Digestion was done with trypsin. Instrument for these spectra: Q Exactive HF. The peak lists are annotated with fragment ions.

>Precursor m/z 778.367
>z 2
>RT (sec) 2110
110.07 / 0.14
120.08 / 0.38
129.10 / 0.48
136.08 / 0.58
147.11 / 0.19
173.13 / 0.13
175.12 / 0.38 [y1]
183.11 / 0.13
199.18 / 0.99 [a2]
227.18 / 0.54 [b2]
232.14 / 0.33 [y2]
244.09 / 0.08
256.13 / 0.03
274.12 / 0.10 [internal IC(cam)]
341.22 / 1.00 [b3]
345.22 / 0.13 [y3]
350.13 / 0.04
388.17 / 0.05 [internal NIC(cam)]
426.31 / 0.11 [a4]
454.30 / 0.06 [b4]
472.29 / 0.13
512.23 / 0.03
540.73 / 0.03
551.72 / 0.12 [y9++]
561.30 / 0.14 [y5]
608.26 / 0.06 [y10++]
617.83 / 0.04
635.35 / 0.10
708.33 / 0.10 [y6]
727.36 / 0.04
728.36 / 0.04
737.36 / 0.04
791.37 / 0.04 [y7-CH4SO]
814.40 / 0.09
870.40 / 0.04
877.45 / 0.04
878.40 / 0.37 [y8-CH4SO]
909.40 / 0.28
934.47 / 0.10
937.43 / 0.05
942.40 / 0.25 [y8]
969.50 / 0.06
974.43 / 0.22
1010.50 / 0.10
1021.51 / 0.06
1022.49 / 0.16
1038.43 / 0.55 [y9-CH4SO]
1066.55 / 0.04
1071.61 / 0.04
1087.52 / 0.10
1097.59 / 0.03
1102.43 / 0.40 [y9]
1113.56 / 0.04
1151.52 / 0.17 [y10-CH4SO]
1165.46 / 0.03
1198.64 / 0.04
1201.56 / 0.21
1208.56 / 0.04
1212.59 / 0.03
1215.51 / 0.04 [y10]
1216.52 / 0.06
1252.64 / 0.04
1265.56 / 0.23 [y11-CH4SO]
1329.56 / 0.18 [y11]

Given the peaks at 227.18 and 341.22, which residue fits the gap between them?
The residue matching the gap of 114.04 is asparagine (N), residue mass 114.04.

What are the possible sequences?
  IINIC(cam)SM(ox)M(ox)SELGR	confident

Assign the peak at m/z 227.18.
m/z 227.18 = b2; the first 2 residues (II), charge 1+.

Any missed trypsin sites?
Missed cleavages: none.

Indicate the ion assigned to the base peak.
The signal at m/z 341.22 corresponds to b3, namely the first 3 residues (IIN), charge 1+.